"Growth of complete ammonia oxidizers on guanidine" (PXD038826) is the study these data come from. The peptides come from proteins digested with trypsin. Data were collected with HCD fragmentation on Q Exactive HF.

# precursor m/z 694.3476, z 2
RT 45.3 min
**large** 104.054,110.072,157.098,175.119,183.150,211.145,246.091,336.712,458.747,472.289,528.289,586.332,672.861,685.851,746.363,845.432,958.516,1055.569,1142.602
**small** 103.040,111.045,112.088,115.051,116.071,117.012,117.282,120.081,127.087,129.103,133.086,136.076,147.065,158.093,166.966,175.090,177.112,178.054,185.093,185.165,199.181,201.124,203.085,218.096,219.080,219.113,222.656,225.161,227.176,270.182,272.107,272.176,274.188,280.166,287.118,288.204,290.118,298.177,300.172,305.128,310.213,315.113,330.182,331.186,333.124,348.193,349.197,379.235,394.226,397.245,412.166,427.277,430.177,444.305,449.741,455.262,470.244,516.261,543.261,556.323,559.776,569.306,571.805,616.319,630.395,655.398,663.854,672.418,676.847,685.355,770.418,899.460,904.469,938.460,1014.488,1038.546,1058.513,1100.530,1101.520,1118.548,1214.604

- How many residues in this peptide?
  12 residues long.

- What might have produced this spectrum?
  (+43.01)-AMSPLVC(+57.02)NPTVR (probable, 85%)

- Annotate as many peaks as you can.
  m/z 1055.569: y9
m/z 746.363: y6
m/z 104.054: imm. M
m/z 845.432: y7
m/z 246.091: b2
m/z 528.289: y9++
m/z 175.119: y1
m/z 183.150: internal PL-CO
m/z 211.145: internal PL
m/z 958.516: y8
m/z 472.289: y4
m/z 1142.602: y10
m/z 157.098: internal SP-CO
m/z 586.332: y5
m/z 315.113: b3-H2O
m/z 333.124: b3
m/z 298.177: internal SPL
m/z 218.096: a2
m/z 310.213: internal PLV
m/z 412.166: b4-H2O
m/z 115.051: b1
m/z 305.128: a3
m/z 280.166: internal SPL-H2O
m/z 185.093: internal SP
m/z 219.080: internal MS
m/z 430.177: b4
m/z 455.262: y4-NH3
m/z 543.261: b5
m/z 571.805: y10++
m/z 470.244: internal PLVC(+57.02)
m/z 397.245: internal SPLV
m/z 112.088: imm. R-NH3
m/z 201.124: internal TV
m/z 274.188: y2
m/z 569.306: y5-NH3
m/z 1038.546: y9-NH3
m/z 158.093: y1-NH3